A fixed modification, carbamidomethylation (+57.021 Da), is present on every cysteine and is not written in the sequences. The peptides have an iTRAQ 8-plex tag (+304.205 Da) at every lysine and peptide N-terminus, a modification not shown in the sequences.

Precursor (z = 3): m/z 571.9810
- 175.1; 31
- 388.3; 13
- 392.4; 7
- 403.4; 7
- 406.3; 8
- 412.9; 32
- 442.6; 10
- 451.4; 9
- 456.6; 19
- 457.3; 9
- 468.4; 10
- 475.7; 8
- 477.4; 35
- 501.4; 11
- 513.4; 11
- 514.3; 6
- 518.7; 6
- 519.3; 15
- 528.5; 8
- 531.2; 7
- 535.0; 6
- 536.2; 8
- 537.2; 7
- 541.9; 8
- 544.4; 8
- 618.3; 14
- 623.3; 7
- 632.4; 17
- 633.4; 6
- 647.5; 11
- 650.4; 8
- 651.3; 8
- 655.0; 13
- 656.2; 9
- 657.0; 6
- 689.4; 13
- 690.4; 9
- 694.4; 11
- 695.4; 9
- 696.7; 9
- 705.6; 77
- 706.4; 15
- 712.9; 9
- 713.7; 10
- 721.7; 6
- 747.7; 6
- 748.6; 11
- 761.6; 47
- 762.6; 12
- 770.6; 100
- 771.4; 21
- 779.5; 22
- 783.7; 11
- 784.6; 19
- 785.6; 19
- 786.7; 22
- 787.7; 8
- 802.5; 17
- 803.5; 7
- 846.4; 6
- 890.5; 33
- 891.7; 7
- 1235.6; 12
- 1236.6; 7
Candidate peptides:
#1 TLLEELASQLDR, carrying a sodium ion in place of a proton (+21.982 Da) at an undetermined site (90%)
Protein match: Golgin subfamily A member 4 (Golga4, Q5U4E6)
Fragment assignments:
- 175.1: y(1)
- 403.4: y(3)
- 406.3: b(1)
- 468.4: y(8)-H2O^2+
- 477.4: y(8)^2+
- 501.4: b(2)-H2O
- 513.4: b(6)^2+ or y(4)-H2O
- 519.3: b(2)
- 531.2: y(4)
- 541.9: y(9)^2+
- 618.3: y(5)
- 632.4: b(3)
- 633.4: b(3) isotope
- 647.5: b(9)-H2O^2+
- 655.0: y(11)^2+
- 689.4: y(6)
- 712.9: b(10)^2+
- 761.6: b(11)-H2O^2+ or b(4)
- 770.6: b(11)^2+
- 802.5: y(7)
- 803.5: y(7) isotope

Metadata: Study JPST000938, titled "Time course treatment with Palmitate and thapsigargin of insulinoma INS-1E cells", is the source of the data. The sample comes from Rattus rattus. The sample: material: INS-1E insulinoma cells; strain: INS-1E. The peptides come from proteins digested with trypsin. The instrument was LTQ Orbitrap Velos, and the fragmentation method was CID. Low-resolution MS/MS; allow 0.5 m/z on fragment masses.